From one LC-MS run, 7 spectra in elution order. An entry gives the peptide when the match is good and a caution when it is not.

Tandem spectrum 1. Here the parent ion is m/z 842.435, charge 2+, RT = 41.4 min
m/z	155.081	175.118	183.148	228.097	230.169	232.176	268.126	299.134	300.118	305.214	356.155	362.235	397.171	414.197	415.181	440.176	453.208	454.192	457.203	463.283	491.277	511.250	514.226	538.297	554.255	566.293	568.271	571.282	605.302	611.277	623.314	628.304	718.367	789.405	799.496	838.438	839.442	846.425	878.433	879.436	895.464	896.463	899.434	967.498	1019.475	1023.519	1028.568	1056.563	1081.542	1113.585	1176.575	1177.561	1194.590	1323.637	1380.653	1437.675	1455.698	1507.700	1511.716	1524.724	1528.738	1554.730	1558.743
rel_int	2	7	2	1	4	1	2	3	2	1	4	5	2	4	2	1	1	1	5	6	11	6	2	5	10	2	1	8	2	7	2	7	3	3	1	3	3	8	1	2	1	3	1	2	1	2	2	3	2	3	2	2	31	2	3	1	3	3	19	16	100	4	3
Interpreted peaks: 175.118 [y1 +R] | 571.282 [y5] | 628.304 [y6 +G] | 838.438 [y8 +PI] | 895.464 [y9 +G] | 1023.519 [y11 +GA] | 362.235 [b1 +(+304.21)-G] | 491.277 [b2 +E] | 718.367 [b5 +P(+15.99)GG] | 789.405 [b6 +A] | 846.425 [b7 +G] | 1056.563 [b9 +PI] | 1113.585 [b10 +G] | 457.203 [y4-NH3] | 554.255 [y5-NH3] | 611.277 [y6-NH3] | 878.433 [y9-NH3] | 463.283 [a2] | 1028.568 [a9] | 228.097 [int(P(+15.99)GG)] | 299.134 [int(P(+15.99)GGA)] | 300.118 [int(EP(+15.99)G)] | 356.155 [int(P(+15.99)GGAG)] | 397.171 [int(PP(+15.99)GE)] | 453.208 [int(P(+15.99)GGAGP)] | 305.214 [intact tag]
Top candidate: (+304.21)-GEP(+15.99)GGAGPIGPP(+15.99)GER
Confidence: favoured, 70%
Lower-ranked matches: none of these (outside chance, 30%)

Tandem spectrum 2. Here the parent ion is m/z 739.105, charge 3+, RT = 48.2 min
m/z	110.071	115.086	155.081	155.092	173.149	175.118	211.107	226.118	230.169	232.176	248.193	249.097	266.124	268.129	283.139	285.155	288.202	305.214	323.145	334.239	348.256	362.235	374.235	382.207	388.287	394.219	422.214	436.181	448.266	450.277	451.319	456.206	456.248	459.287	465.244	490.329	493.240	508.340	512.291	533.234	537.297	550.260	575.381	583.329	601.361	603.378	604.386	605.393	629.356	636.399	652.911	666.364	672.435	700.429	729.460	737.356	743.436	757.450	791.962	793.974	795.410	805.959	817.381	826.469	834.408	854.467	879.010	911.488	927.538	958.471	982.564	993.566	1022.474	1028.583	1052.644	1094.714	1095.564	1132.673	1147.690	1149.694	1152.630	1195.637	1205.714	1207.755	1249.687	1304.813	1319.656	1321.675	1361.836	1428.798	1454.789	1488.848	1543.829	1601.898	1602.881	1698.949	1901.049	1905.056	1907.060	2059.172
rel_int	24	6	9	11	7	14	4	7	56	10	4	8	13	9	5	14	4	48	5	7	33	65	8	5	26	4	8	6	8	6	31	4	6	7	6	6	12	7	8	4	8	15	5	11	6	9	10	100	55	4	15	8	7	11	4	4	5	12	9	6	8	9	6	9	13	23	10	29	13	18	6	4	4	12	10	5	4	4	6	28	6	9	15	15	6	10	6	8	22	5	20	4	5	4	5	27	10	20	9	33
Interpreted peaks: 451.319 [y1 +K(+304.21)] | 508.340 [y2 +G] | 605.393 [y3 +P] | 1094.714 [y5 +GK(+304.21)] | 1207.755 [y6 +P(+15.99)] | 604.386 [y6 2+] | 1304.813 [y7 +P] | 652.911 [y7 2+] | 1361.836 [y8 +G] | 793.974 [y10 2+ +PQ] | 879.010 [y12 2+ +P(+15.99)G] | 927.538 [y13 2+ +P] | 362.235 [b1 +(+304.21)-G] | 459.287 [b2 +P] | 629.356 [b4 +P(+15.99)G] | 854.467 [b6 +PQ] | 911.488 [b7 +G] | 805.959 [b11 2+] | 490.329 [y2-H2O] | 334.239 [a1] | 601.361 [a4] | 826.469 [a6] | 268.129 [int(PP(+15.99)G)] | 283.139 [int(GPQ)] | 493.240 [int(PP(+15.99)GPQ)] | 550.260 [int(PP(+15.99)GPQG)] | 603.378 [int(P(+15.99)GK(+304.21))] | 700.429 [int(PP(+15.99)GK(+304.21))] | 757.450 [int(P(+15.99)GK(+304.21)PG)] | 305.214 [intact tag]
Top candidate: (+304.21)-GPP(+15.99)GPQGPP(+15.99)GK(+304.21)PGK(+304.21)
Confidence: favoured, 75%
Lower-ranked matches: none of these (outside chance, 25%)

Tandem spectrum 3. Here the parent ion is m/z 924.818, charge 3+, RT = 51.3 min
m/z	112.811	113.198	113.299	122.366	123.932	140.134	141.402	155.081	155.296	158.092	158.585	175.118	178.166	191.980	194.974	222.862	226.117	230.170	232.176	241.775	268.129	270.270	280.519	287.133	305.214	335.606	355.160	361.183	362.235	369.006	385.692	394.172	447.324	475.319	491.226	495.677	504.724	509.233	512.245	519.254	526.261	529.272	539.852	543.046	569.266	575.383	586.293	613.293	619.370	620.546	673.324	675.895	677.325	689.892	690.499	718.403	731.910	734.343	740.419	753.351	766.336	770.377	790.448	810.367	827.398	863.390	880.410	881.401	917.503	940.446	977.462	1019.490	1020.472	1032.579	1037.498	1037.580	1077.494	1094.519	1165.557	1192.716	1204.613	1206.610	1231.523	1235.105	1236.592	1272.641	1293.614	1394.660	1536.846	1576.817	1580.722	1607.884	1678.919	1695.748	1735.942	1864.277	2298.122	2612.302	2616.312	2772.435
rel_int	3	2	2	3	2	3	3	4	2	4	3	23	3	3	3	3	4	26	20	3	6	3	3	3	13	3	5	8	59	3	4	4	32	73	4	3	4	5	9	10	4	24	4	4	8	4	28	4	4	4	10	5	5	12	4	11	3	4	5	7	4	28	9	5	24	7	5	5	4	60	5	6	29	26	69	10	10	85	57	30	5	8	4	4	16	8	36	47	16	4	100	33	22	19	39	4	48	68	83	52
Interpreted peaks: 175.118 [y1 +R] | 361.183 [y3 +GE] | 529.272 [y5 +PA] | 586.293 [y6 +G] | 673.324 [y7 +S] | 770.377 [y8 +P] | 385.692 [y8 2+] | 827.398 [y9 +G] | 940.446 [y10 +P(+15.99)] | 1037.498 [y11 +P] | 519.254 [y11 2+] | 1094.519 [y12 +G] | 1165.557 [y13 +A] | 1236.592 [y14 +A] | 1293.614 [y15 +G] | 1394.660 [y16 +T] | 1580.722 [y18 +GE] | 1695.748 [y19 +D] | 2298.122 [y22 +P(+15.99)GK(+304.21)] | 362.235 [b1 +(+304.21)-G] | 475.319 [b2 +L] | 1192.716 [b6] | 689.892 [b8 2+ +GE] | 740.419 [b9 2+ +T] | 1536.846 [b10 +G] | 1607.884 [b11 +A] | 1678.919 [b12 +A] | 1735.942 [b13 +G] | 158.092 [y1-NH3] | 287.133 [y2-NH3] | 512.245 [y5-NH3] | 569.266 [y6-NH3] | 753.351 [y8-NH3] | 810.367 [y9-NH3] | 1019.490 [y11-H2O] | 1020.472 [y11-NH3] | 1077.494 [y12-NH3] | 731.910 [b9-NH3 2+] | 447.324 [a2] | 2772.435 [parent] | 155.081 [int(GP)] | 226.117 [int(AGP)] | 268.129 [int(GPP(+15.99))] | 355.160 [int(P(+15.99)GPS)] | 509.233 [int(PP(+15.99)GPSG)] | 718.403 [int(P(+15.99)GK(+304.21)D)] | 305.214 [intact tag]
Top candidate: (+304.21)-GLP(+15.99)GK(+304.21)DGETGAAGPP(+15.99)GPSGPAGER
Confidence: favoured, 75%
Lower-ranked matches: none of these (outside chance, 25%)

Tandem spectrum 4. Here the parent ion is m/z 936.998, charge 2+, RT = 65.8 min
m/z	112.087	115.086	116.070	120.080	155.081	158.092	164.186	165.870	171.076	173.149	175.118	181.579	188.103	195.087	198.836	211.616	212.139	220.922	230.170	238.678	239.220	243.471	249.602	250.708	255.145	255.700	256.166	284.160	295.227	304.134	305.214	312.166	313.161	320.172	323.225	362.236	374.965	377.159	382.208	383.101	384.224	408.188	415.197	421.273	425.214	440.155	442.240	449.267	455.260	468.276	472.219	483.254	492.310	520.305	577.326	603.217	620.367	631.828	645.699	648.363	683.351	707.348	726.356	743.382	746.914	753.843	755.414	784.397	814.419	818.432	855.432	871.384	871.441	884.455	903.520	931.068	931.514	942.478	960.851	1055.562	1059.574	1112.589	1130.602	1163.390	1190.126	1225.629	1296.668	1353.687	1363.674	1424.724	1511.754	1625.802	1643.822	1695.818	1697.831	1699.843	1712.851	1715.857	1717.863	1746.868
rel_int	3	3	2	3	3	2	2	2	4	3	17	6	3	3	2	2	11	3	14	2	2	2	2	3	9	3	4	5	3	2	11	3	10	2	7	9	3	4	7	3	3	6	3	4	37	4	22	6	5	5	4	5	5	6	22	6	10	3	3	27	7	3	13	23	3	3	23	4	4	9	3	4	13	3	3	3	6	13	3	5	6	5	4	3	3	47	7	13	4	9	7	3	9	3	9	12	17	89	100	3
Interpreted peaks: 175.118 [y1 +R] | 442.240 [y4 +P(+15.99)GP] | 743.382 [y7 +PGF] | 814.419 [y8 +A] | 871.441 [y9 +G] | 942.478 [y10 +A] | 1055.562 [y11 +I] | 1112.589 [y12 +G] | 1225.629 [y13 +P(+15.99)] | 1296.668 [y14 +A] | 1353.687 [y15 +G] | 1424.724 [y16 +A] | 1511.754 [y17 +S] | 362.236 [b1 +(+304.21)-G] | 449.267 [b2 +S] | 520.305 [b3 +A] | 577.326 [b4 +G] | 648.363 [b5 +A] | 818.432 [b7 +P(+15.99)G] | 931.514 [b8 +I] | 1059.574 [b10 +AG] | 1130.602 [b11 +A] | 158.092 [y1-NH3] | 255.145 [y2-NH3] | 312.166 [y3-NH3] | 425.214 [y4-NH3] | 726.356 [y7-NH3] | 421.273 [a2] | 492.310 [a3] | 620.367 [a5] | 903.520 [a8] | 155.081 [int(PG)] | 171.076 [int(P(+15.99)G)] | 284.160 [int(P(+15.99)GI)] | 415.197 [int(PGFP(+15.99))] | 472.219 [int(PGFP(+15.99)G)] | 483.254 [int(P(+15.99)GIAGA)] | 112.087 [Imm-R-NH3] | 120.080 [Imm-F] | 305.214 [intact tag]
Top candidate: (+304.21)-GSAGAP(+15.99)GIAGAPGFP(+15.99)GPR
Confidence: favoured, 75%
Lower-ranked matches: none of these (outside chance, 25%)

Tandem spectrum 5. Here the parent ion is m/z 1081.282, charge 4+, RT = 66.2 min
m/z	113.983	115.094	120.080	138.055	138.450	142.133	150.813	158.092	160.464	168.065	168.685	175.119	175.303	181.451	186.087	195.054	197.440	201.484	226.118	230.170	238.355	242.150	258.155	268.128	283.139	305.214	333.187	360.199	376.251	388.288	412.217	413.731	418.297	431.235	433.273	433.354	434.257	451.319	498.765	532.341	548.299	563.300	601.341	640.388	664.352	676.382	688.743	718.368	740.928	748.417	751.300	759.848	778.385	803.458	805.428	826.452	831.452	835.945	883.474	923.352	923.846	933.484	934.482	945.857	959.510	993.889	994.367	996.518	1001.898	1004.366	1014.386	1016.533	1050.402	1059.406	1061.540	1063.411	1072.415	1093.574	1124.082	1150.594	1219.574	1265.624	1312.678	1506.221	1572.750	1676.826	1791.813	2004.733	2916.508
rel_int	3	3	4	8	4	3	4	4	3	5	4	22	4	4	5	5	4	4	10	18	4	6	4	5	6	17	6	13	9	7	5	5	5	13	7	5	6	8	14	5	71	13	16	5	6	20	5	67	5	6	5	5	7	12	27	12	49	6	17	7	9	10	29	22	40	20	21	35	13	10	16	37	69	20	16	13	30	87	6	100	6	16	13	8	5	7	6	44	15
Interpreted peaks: 175.119 [y1 +R] | 360.199 [y3 +GQ] | 431.235 [y4 +A] | 601.341 [y6 +GL] | 826.452 [y8 +PQ] | 413.731 [y8 2+] | 883.474 [y9 +G] | 996.518 [y10 +P(+15.99)] | 498.765 [y10 2+] | 1093.574 [y11 +P] | 1150.594 [y12 +G] | 1265.624 [y13 +D] | 376.251 [b1 +(+304.21)-A] | 433.273 [b2 +G] | 548.299 [b3 +D] | 718.368 [b5 +P(+15.99)G] | 831.452 [b6 +L] | 959.510 [b7 +Q] | 1016.533 [b8 +G] | 1312.678 [b12] | 158.092 [y1-NH3] | 803.458 [a6] | 186.087 [int(QG)] | 226.118 [int(PQ)] | 242.150 [int(LQ)] | 268.128 [int(GPP(+15.99))] | 283.139 [int(QGP)] | 412.217 [int(P(+15.99)GLQ)] | 748.417 [int(EK(+304.21)GE)] | 305.214 [intact tag]
Top candidate: (+304.21)-AGDP(+15.99)GLQGPAGAP(+15.99)GEK(+304.21)GEP(+15.99)GDDGP(+15.99)SGLDGPP(+15.99)GPQGLAGQR
Confidence: outside chance, 35%
Lower-ranked matches: none of these (favoured, 65%)

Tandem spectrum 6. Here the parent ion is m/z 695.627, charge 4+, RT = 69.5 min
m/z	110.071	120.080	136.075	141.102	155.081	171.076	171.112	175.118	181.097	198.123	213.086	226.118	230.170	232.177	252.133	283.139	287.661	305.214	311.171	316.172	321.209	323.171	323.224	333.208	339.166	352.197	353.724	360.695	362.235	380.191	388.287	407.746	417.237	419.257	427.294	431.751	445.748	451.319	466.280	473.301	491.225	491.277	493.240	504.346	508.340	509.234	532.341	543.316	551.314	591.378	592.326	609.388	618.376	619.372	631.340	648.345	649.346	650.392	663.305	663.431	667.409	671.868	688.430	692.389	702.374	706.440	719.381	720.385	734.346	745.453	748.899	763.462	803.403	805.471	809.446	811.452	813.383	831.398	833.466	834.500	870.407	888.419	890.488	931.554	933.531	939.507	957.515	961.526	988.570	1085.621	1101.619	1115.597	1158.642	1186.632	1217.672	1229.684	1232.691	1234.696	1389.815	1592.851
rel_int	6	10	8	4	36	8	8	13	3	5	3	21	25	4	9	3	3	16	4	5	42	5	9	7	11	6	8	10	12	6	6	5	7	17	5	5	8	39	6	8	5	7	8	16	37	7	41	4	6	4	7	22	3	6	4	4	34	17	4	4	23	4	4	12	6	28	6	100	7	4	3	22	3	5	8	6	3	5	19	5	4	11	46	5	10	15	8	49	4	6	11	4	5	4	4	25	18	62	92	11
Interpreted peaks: 451.319 [y1 +K(+304.21)] | 508.340 [y2 +G] | 609.388 [y3 +T] | 706.440 [y4 +P] | 353.724 [y4 2+] | 763.462 [y5 +G] | 834.500 [y6 +A] | 931.554 [y7 +P] | 466.280 [y7 2+] | 988.570 [y8 +G] | 1085.621 [y9 +P] | 543.316 [y9 2+] | 1229.684 [y11 +GS] | 671.868 [y12 2+ +P(+15.99)] | 748.899 [y14 2+ +GP] | 362.235 [b1 +(+304.21)-G] | 491.277 [b2 +E] | 592.326 [b3 +T] | 649.346 [b4 +G] | 720.385 [b5 +A] | 833.466 [b6 +L] | 890.488 [b7 +G] | 961.526 [b8 +A] | 1115.597 [b10 +PG] | 1186.632 [b11 +A] | 591.378 [y3-H2O] | 688.430 [y4-H2O] | 745.453 [y5-H2O] | 631.340 [b4-H2O] | 702.374 [b5-H2O] | 692.389 [a5] | 805.471 [a6] | 933.531 [a8] | 1158.642 [a11] | 226.118 [int(GAP)] | 252.133 [int(PGP)] | 283.139 [int(GAPG)] | 323.171 [int(PGAP)] | 339.166 [int(SPGP)] | 380.191 [int(PGAPG)] | 509.234 [int(PGPP(+15.99)GS)] | 305.214 [intact tag]
Top candidate: (+304.21)-GETGALGAPGAPGPP(+15.99)GSPGPAGPTGK(+304.21)
Confidence: favoured, 65%
Lower-ranked matches: (+304.21)-GETGALGAPGAPGPPGSP(+15.99)GPAGPTGK(+304.21) (outside chance, 20%); none of these (outside chance, 15%)
The doubt is over which residue is modified.
From protein: Collagen alpha-1(II) chain (Col2a1, P28481); Location: 1059-1084; Species: Mus musculus

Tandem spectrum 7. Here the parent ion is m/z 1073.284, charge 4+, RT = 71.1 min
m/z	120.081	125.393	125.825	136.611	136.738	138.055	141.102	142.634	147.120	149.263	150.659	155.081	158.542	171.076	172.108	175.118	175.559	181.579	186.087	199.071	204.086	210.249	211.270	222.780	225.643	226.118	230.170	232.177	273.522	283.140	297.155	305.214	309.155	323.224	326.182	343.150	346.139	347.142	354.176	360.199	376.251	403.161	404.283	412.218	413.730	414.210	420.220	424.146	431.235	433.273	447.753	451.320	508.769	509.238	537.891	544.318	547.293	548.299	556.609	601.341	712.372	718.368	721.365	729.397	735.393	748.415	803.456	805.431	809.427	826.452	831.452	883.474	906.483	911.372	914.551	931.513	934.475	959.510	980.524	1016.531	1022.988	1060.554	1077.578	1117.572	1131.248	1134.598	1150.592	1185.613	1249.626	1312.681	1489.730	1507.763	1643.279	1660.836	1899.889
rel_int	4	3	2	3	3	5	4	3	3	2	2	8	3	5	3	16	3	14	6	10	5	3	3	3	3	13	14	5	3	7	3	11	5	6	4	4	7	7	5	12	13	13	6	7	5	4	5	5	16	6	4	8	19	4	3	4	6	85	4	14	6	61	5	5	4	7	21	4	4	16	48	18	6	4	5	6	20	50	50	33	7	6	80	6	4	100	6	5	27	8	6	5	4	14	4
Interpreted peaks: 175.118 [y1 +R] | 360.199 [y3 +GQ] | 431.235 [y4 +A] | 544.318 [y5 +L] | 601.341 [y6 +G] | 729.397 [y7 +Q] | 826.452 [y8 +P] | 413.730 [y8 2+] | 883.474 [y9 +G] | 980.524 [y10 +P] | 1077.578 [y11 +P] | 1134.598 [y12 +G] | 1249.626 [y13 +D] | 1660.836 [y18] | 1489.730 [y28 2+] | 376.251 [b1 +(+304.21)-A] | 433.273 [b2 +G] | 548.299 [b3 +D] | 718.368 [b5 +P(+15.99)G] | 831.452 [b6 +L] | 959.510 [b7 +Q] | 1016.531 [b8 +G] | 1312.681 [b12] | 414.210 [y4-NH3] | 712.372 [y7-NH3] | 809.427 [y8-NH3] | 1060.554 [y11-NH3] | 1117.572 [y12-NH3] | 803.456 [a6] | 931.513 [a7] | 155.081 [int(GP)] | 171.076 [int(P(+15.99)G)] | 186.087 [int(QG)] | 226.118 [int(PQ)] | 283.140 [int(QGP)] | 297.155 [int(PAGA)] | 309.155 [int(GPPG)] | 354.176 [int(QGPA)] | 412.218 [int(P(+15.99)GLQ)] | 748.415 [int(EK(+304.21)GE)] | 305.214 [intact tag]
Top candidate: (+304.21)-AGDP(+15.99)GLQGPAGAP(+15.99)GEK(+304.21)GEP(+15.99)GDDGPSGLDGPPGPQGLAGQR
Confidence: favoured, 70%
Lower-ranked matches: none of these (outside chance, 30%)

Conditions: The material is from Mus musculus. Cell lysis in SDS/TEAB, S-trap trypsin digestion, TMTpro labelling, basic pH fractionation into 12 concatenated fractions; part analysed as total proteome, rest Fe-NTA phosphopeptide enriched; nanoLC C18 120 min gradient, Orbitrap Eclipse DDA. Sample conditions: material: chondrocytes; extract: total protein (unenriched); fraction: 02. Proteolysis was carried out with trypsin.